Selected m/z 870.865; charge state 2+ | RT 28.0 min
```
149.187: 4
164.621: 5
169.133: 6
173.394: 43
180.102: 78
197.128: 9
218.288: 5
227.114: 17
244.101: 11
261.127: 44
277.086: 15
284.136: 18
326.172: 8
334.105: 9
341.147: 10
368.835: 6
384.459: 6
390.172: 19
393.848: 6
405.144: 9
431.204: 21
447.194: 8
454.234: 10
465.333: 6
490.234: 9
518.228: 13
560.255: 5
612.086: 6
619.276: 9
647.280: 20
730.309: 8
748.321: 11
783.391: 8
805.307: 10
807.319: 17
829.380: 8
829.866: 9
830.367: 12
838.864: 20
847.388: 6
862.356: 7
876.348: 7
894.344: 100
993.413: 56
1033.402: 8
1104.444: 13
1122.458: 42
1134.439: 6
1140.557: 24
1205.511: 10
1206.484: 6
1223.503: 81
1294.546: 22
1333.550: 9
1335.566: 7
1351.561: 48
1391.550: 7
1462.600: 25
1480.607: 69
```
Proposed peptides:
#1 LM(ox)EGATEVSC(cam)SEFGHA (confident)
Matched intensity: 72%; Cleavages seen: 12 of 15; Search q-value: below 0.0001; Source protein: Isocitrate dehydrogenase [NADP] (icd2, A0A0D8FUQ2); Location: 378-393; Taxon: Ferrimicrobium acidiphilum; Neutral mass: 1739.715 Da; Cleavage: one end was not made by the enzyme
Fragment annotation:
```
149.187: 4 ?
164.621: 5 ?
169.133: 6 ?
173.394: 43 ?
180.102: 78 ?
197.128: 9 b2-CH4SO
218.288: 5 ?
227.114: 17 y2
244.101: 11 ?
261.127: 44 b2
277.086: 15 int. M(ox)E
284.136: 18 y3
326.172: 8 b3-CH4SO
334.105: 9 int. M(ox)EG
341.147: 10 ?
368.835: 6 ?
384.459: 6 ?
390.172: 19 b3
393.848: 6 ?
405.144: 9 int. M(ox)EGA
431.204: 21 y4
447.194: 8 b4
454.234: 10 b5-CH4SO
465.333: 6 ?
490.234: 9 a5
518.228: 13 b5
560.255: 5 ?
612.086: 6 ?
619.276: 9 b6
647.280: 20 y6
730.309: 8 b7-H2O
748.321: 11 b7
783.391: 8 b8-CH4SO
805.307: 10 ?
807.319: 17 y7
829.380: 8 b8-H2O
829.866: 9 ?
830.367: 12 ?
838.864: 20 p-CH4SO++
847.388: 6 b8
862.356: 7 p-NH3++
876.348: 7 ?
894.344: 100 y8
993.413: 56 y9
1033.402: 8 ?
1104.444: 13 y10-H2O
1122.458: 42 y10
1134.439: 6 ?
1140.557: 24 ?
1205.511: 10 ?
1206.484: 6 ?
1223.503: 81 y11
1294.546: 22 y12
1333.550: 9 y13-H2O
1335.566: 7 ?
1351.561: 48 y13
1391.550: 7 ?
1462.600: 25 y14-H2O
1480.607: 69 y14
```

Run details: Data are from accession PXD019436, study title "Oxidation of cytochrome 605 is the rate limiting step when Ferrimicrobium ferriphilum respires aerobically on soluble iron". Sample: Ferrimicrobium acidiphilum DSM 19497. Experimental condition: run type: fraction series; strain: DSM 19497; material: cells; fraction: basic reverse phase fraction 04. Enzyme: trypsin. Mass spectrometer: Orbitrap Fusion. Fragmentation method: HCD.